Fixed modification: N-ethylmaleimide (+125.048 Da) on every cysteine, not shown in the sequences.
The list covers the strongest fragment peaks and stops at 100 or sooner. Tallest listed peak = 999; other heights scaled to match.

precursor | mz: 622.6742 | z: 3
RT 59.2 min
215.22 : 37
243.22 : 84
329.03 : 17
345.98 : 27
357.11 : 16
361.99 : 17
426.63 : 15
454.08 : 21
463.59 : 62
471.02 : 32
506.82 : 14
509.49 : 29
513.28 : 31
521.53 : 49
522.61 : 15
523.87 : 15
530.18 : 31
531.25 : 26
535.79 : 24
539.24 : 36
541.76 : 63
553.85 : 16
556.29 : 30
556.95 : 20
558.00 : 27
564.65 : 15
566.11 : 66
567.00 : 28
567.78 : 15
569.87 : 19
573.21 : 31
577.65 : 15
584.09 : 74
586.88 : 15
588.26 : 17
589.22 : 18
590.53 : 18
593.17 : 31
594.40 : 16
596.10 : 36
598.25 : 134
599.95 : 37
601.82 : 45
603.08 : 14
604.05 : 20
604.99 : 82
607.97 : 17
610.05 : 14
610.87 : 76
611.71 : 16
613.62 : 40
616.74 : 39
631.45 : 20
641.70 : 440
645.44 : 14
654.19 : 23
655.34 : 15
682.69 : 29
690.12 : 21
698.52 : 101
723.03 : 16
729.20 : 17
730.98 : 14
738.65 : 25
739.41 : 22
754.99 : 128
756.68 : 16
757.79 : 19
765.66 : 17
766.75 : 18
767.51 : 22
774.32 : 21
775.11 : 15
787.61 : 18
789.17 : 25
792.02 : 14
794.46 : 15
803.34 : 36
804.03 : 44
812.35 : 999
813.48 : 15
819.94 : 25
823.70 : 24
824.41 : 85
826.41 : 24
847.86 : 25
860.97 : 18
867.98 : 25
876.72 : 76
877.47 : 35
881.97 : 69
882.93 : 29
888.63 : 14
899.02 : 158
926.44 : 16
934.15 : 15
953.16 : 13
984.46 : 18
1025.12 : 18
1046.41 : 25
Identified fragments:
215.22 → a2
243.22 → b2
513.28 → y9++
539.24 → b10++
598.25 → y11++
641.70 → y12++
698.52 → y13++
812.35 → y15++
824.41 → b8-NH3
Proposed peptide: LENNLSGLVHVSQISQK 0.99
Chemical formula: C80H136N24O27
Monoisotopic mass: 1865.0007 Da
Share of listed intensity explained: 42%
Neutral mass: 1865.001 Da

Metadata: Proteolysis was carried out with trypsin. How were the spectra acquired? On Orbitrap Fusion Lumos, using CID. MS2 resolution: low (0.5 m/z tolerance).